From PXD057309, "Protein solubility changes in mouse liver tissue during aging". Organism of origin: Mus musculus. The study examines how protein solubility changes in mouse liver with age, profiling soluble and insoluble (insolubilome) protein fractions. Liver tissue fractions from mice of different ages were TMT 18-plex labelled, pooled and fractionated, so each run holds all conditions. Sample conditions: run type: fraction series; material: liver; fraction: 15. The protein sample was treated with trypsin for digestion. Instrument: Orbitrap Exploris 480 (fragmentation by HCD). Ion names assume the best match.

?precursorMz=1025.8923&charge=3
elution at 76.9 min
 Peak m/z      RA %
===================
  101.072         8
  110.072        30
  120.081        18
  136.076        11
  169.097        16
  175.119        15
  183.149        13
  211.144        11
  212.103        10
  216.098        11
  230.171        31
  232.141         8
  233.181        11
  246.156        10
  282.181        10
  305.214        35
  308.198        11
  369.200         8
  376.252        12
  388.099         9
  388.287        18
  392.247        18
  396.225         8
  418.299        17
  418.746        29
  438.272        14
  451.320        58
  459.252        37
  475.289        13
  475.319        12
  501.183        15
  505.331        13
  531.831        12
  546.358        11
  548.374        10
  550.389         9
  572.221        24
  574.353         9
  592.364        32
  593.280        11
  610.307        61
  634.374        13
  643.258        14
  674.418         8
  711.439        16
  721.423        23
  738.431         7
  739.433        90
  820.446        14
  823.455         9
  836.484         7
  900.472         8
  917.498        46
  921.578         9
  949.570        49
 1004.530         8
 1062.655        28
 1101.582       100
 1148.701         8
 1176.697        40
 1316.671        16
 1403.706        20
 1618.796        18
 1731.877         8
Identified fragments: 175.119: y1 +R, 232.141: y2 +G, 369.200: y3 +H, 610.307: y6 +PGS, 820.446: y8 +PL, 917.498: y9 +P, 459.252: y9^2, 1004.530: y10 +S, 1101.582: y11 +P, 1316.671: y13 +SQ, 1403.706: y14 +S, 1618.796: y16 +SQ, 1731.877: y17 +L, 392.247: b1 +[+304.2071]-S, 505.331: b2 +L, 592.364: b3 +S, 739.433: b4 +F, 836.484: b5 +P, 949.570: b6 +I, 1062.655: b7 +L, 1176.697: b8 +N, 593.280: y6-NH3, 900.472: y9-NH3, 574.353: b3-H2O, 721.423: b4-H2O, 711.439: a4, 921.578: a6, 1148.701: a8, 169.097: int(PA), 183.149: int(PI-CO), 211.144: int(PI), 212.103: int(NP), 216.098: int(SQ), 282.181: int(PAL), 308.198: int(PPL), 396.225: int(LNPA), 438.272: int(PILN), 101.072: immonium Q, 110.072: immonium H, 120.081: immonium F, 305.214: whole tag
Match: [+304.2071]-SLSFPILNPALSQSSQPSPPLPGSHGR
Reliability: 0.99
Not ruled out: -
Theoretical neutral mass: 3074.6474 Da | Share of listed intensity explained: 71% | Backbone bonds with an ion: 20 of 26 | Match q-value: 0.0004 | Source protein: RING finger protein 214 (Rnf214, Q8BFU3) | Observed mass: 3074.655 Da